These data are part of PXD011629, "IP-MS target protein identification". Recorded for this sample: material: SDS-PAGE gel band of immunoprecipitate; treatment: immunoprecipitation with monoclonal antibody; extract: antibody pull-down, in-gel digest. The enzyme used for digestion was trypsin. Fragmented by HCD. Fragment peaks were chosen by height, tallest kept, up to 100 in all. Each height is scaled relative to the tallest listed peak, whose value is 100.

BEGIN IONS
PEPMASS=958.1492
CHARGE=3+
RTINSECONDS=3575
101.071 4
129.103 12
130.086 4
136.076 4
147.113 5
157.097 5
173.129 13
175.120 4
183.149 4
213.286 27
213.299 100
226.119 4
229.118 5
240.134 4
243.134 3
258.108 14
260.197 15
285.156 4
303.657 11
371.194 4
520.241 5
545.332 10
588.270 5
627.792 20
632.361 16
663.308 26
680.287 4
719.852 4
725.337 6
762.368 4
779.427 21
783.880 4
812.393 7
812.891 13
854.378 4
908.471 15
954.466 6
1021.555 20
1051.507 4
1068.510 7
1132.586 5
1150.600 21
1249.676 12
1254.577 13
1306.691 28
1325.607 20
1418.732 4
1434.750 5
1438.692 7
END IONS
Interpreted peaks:
ion	m/z
y1 +K	147.11
y2 +I	260.20
y5 +GLD	545.33
y6 +S	632.36
y7 +F	779.43
y8 +E	908.47
y9 +L	1021.56
y10 +E	1150.60
y11 +V	1249.68
y12 +G	1306.69
y13 +Q	1434.75
b6	725.34
b7 +E	854.38
b9 +TL	1068.51
b11 +GE	1254.58
b11++	627.79
b12 +A	1325.61
b12++	663.31
b13 +L	1438.69
b13++	719.85
b14++ +Q	783.88
b15++ +G	812.39
y1-H2O	129.10
y1-NH3	130.09
y10-H2O	1132.59
a2	173.13
internal GV	157.10
internal VE	229.12
internal EL	243.13
internal GEA	258.11
internal QGV	285.16
internal LGEA	371.19
Imm-Q	101.07
Imm-Y	136.08
Matches:
1) SISHYHETLGEALQGVELEFSGLDIK | very strong
Modifications: none | Theoretical neutral mass: 2871.4291 Da | Error: -1.1 ppm | Matched intensity: 65% | From protein: Transmembrane 9 superfamily member 3 (TM9SF3, Q9HD45) | Taxon: Homo sapiens | Precursor neutral mass: 2871.426 Da | Order taken from the database: S1-H6, T8-L9, G10-E11, G22-D24